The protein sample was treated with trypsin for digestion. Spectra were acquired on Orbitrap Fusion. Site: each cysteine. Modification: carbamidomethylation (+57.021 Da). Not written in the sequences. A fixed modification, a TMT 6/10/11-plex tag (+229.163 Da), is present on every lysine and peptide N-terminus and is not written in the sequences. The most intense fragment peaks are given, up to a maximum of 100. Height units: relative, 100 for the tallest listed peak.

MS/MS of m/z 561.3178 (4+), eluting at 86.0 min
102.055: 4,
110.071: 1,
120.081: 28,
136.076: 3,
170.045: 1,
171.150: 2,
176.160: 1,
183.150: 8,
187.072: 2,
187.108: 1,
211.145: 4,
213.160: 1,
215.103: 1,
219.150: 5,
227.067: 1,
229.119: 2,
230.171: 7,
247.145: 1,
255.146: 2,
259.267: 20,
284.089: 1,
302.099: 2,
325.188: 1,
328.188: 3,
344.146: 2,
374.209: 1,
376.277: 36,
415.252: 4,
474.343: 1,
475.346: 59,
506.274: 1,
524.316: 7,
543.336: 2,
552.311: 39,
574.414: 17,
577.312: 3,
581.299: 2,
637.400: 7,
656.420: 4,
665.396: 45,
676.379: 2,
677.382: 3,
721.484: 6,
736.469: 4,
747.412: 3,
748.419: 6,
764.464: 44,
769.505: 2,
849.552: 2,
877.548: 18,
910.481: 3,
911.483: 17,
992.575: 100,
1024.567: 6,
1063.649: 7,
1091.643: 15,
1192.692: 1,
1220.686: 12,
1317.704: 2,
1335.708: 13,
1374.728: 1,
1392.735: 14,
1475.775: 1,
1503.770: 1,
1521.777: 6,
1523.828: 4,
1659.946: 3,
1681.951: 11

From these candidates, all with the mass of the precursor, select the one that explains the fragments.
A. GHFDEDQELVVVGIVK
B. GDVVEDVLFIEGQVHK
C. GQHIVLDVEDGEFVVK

Choose C, GQHIVLDVEDGEFVVK.

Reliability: confident, 99%
Matched peaks:
ion	m/z
b7	992.575
y2	475.346
b4	665.396
b5	764.464
b3	552.311
y1	376.277
Imm-F	120.081
b6	877.548
y3	574.414
b8	1091.643
b11	1392.735
b10	1335.708
b9	1220.686
a4	637.400
a3	524.316
whole tag	230.171
a8	1063.649
y4	721.484
b12	1521.777
int FV-CO	219.150
a5	736.469
Imm-E	102.055
b2	415.252
int VLD	328.188
int GE	187.072
int EDG	302.099
b10-H2O	1317.704
a6	849.552
int LD	229.119
int DVE	344.146
int EDG-H2O	284.089
int DV-CO	187.108
b11-H2O	1374.728
b12-H2O	1503.770
Imm-H	110.071
int FV	247.145
a9	1192.692
int IV	213.160
int DV	215.103